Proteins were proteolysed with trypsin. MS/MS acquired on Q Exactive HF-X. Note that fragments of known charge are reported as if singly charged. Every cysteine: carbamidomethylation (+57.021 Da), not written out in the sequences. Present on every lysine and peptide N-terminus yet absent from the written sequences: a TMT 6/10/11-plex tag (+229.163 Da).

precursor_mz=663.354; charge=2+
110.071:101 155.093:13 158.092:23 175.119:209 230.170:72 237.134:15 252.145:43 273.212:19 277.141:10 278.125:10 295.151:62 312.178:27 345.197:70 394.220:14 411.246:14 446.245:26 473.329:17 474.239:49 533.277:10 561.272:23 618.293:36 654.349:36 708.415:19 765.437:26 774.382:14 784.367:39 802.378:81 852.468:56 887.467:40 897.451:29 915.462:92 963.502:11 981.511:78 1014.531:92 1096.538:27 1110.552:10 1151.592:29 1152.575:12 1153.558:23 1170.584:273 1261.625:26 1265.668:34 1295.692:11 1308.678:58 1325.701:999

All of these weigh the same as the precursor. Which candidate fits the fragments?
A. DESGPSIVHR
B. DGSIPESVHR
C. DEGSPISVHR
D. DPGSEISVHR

A. Tally of matched b and y ions: 15 for A, 8 for B, 12 for C and 8 for D.

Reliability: 99%
Marked peaks:
175.119	y1 +R
312.178	y2 +H
411.246	y3 +V
708.415	y6 +PSI
765.437	y7 +G
852.468	y8 +S
981.511	y9 +E
345.197	b1 +D
474.239	b2 +E
561.272	b3 +S
618.293	b4 +G
802.378	b6 +PS
915.462	b7 +I
1014.531	b8 +V
1151.592	b9 +H
158.092	y1-NH3
295.151	y2-NH3
394.220	y3-NH3
963.502	y9-H2O
784.367	b6-H2O
897.451	b7-H2O
446.245	a2
533.277	a3
774.382	a6
887.467	a7
654.349	parent-H2O 2+
1325.701	parent
237.134	internal VH
110.071	H immonium
230.170	intact tag